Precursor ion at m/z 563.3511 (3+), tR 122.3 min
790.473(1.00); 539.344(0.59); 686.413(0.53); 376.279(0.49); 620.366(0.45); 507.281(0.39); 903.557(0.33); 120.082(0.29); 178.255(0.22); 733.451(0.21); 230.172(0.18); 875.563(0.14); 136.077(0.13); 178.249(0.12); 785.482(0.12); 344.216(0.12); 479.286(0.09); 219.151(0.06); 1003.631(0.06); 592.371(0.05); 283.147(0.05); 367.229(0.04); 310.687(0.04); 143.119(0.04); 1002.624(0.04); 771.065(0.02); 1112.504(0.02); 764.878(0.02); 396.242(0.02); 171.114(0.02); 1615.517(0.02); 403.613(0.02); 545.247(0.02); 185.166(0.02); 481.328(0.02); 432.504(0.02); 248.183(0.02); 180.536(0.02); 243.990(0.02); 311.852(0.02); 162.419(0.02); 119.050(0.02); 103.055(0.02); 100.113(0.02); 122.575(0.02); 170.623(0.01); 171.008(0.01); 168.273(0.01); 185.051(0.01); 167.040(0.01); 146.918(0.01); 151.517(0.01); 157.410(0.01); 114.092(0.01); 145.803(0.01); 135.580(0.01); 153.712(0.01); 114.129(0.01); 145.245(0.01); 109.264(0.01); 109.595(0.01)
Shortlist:
1. [+229.1629]-NYLLGLVFYK[+229.1629]: very strong
Elemental formula: C78[13C]8H132N14[15N]2O18
Monoisotopic mass: 1687.0115 Da
Precursor mass error: +11.8 ppm
Matched intensity: 82%
Bonds covered: 9 of 9
Protein match: site-specific DNA-methyltransferase (adenine-specific) (Dhaf_3954, B8FSH9)
Organism: Desulfitobacterium hafniense
Neutral mass: 1687.031 Da
Order not shown by the fragments: none
Interpreted peaks: imm F (120.082) | imm Y (136.077) | int(LG-CO) (143.119) | int(LG) (171.114) | cleaved tag (230.172) | b1 (344.216) | y1 (376.279) | a2 (479.286) | b2 (507.281) | y2 (539.344) | a3 (592.371) | b3 (620.366) | y3 (686.413) | b4 (733.451) | y4 (785.482) | b5 (790.473) | a6 (875.563) | b6 (903.557) | b7 (1002.624)

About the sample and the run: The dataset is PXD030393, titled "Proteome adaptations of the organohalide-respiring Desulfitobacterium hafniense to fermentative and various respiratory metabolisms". The sample analysed here came from Desulfitobacterium hafniense DCB-2. The sample: strain: DCB-2; material: cells; extract: OFF-Gel peptide fraction; fraction: 12. Proteins were proteolysed with trypsin. How were the spectra acquired? On Orbitrap Fusion Lumos, using HCD.